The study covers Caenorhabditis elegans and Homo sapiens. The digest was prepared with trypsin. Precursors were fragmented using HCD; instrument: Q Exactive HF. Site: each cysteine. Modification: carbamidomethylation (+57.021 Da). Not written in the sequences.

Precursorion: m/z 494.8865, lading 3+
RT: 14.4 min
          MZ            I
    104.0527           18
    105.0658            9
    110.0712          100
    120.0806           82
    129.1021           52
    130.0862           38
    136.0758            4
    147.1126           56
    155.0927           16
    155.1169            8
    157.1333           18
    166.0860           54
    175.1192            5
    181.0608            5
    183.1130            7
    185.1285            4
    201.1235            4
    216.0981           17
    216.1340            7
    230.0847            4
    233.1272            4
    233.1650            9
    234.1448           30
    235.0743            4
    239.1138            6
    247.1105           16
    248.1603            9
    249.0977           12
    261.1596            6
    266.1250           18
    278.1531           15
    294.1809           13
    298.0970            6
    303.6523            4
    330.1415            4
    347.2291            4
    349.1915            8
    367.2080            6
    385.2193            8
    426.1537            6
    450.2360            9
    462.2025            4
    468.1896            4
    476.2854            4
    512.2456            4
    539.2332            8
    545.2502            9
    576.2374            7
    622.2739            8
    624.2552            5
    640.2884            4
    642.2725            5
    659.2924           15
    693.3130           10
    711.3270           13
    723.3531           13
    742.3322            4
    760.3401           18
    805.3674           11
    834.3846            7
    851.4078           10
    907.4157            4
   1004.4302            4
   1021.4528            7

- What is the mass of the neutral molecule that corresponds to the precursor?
  1481.638 Da, which is the difference m/z − 1.00728 multiplied by 3.

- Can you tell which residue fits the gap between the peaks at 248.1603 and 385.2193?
  Difference 137.0590, in line with histidine (H) (residue mass 137.0589).

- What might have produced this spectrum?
  VM[+15.9949]SQNFTNCHTK
Conf.: 99%
Runners-up: -

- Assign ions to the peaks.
  imm M	104.0527
imm H	110.0712
imm F	120.0806
y1-H2O	129.1021
y1-NH3	130.0862
y1	147.1126
b2-CH4SO	183.1130
SQ internal	216.0981
M[+15.9949]S internal	235.0743
HT internal	239.1138
b2	247.1105
y2	248.1603
CH internal	298.0970
SQN internal	330.1415
y3-H2O	367.2080
y3	385.2193
b4	462.2025
b5-CH4SO	512.2456
y4	545.2502
y5-NH3	642.2725
y5	659.2924
y6-H2O	742.3322
y6	760.3401
y7	907.4157
y8-NH3	1004.4302
y8	1021.4528

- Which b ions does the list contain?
  b2 and b4.